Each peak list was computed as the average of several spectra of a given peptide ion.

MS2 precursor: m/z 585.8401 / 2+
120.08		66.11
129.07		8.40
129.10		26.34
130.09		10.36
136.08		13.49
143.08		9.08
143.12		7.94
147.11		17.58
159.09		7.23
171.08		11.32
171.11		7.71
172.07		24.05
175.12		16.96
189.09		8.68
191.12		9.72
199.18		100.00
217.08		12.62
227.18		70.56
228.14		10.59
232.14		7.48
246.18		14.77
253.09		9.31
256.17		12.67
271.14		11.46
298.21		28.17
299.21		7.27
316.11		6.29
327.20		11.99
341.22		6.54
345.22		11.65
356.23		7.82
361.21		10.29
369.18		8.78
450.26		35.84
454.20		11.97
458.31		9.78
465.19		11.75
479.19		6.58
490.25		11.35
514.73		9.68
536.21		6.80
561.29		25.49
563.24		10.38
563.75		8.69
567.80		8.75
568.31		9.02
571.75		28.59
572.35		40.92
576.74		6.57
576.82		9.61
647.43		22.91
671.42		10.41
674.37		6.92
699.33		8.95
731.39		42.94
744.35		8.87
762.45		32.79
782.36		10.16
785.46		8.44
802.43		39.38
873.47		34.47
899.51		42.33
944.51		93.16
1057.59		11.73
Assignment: ILAAAGIAEDVK [0.99]
Intensity explained: 51%
Bonds covered: 11 of 11
Organism: Escherichia coli
Fragment ions: 129.07 [internal AG], 129.10 [y1-H2O], 130.09 [y1-NH3], 143.08 [internal AA], 143.12 [internal GI-CO], 147.11 [y1], 171.11 [internal GI], 199.18 [a2], 227.18 [b2], 246.18 [y2], 256.17 [internal LAA], 271.14 [internal AAAG], 298.21 [b3], 299.21 [b3 iso1], 316.11 [internal AED], 327.20 [internal LAAA], 361.21 [y3], 490.25 [y4], 561.29 [y5], 674.37 [y6], 731.39 [y7], 802.43 [y8], 873.47 [y9], 944.51 [y10], 1057.59 [y11]

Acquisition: Source organism: Escherichia coli. Fragment ions were generated by HCD.